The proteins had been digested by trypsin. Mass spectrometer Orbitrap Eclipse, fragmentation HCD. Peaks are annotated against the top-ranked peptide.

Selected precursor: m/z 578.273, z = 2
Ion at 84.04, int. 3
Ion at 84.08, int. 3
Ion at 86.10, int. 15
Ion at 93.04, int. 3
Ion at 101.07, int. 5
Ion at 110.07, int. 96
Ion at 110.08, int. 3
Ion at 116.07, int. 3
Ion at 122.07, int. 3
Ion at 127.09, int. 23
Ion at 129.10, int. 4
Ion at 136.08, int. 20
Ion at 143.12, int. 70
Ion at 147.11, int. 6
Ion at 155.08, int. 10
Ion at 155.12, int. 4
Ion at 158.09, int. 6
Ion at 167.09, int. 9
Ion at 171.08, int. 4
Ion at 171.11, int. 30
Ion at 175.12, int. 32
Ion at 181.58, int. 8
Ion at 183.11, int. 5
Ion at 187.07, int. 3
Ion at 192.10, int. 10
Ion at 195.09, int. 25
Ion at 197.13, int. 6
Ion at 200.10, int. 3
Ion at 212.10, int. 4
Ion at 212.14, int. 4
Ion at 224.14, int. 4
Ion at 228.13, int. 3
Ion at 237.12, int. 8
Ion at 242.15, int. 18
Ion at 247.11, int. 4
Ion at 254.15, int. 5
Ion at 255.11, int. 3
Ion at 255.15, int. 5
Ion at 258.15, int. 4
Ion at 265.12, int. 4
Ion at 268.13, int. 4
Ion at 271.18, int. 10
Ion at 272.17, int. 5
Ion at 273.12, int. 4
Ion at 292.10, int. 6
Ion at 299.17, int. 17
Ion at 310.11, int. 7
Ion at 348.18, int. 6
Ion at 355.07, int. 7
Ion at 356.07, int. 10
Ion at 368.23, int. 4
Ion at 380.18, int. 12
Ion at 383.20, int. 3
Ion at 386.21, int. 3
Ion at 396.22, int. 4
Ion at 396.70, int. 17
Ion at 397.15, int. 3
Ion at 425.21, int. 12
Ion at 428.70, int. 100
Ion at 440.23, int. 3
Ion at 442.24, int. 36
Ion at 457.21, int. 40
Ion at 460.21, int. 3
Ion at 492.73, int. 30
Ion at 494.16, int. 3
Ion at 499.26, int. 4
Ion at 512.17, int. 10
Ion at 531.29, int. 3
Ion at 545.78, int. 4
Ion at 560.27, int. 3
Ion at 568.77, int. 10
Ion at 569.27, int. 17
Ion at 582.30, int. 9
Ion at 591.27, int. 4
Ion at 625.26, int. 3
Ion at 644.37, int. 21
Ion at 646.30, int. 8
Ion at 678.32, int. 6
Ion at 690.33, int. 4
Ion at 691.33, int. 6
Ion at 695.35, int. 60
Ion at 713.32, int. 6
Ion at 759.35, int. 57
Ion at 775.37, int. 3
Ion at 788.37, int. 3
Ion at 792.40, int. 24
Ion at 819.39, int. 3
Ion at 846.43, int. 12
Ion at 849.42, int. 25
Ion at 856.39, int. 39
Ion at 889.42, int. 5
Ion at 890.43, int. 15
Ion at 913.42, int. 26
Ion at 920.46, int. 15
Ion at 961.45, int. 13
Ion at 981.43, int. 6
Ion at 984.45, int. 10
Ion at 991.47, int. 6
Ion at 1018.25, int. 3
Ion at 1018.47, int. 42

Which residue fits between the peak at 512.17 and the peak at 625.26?
Gap of 113.09 observed, consistent with residue mass 113.08 for leucine or isoleucine (L/I).

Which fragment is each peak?
175.12 (y1 +R) | 531.29 (y4 +QLD) | 644.37 (y5 +L) | 846.43 (y7 +SD) | 961.45 (y8 +D) | 1018.47 (y9 +G) | 195.09 (b2 +HG) | 310.11 (b3 +D) | 397.15 (b4 +S) | 512.17 (b5 +D) | 625.26 (b6 +L) | 981.43 (b9 +QLD) | 158.09 (y1-NH3) | 273.12 (y2-NH3) | 386.21 (y3-NH3) | 292.10 (b3-H2O) | 494.16 (b5-H2O) | 167.09 (a2) | 569.27 (p-H2O++) | 84.04 (Imm-Q-NH3) | 86.10 (Imm-L/I) | 101.07 (Imm-Q) | 110.07 (Imm-H)

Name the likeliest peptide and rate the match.
HGDSDLQLDR
Confidence: confident

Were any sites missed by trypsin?
No missed cleavages.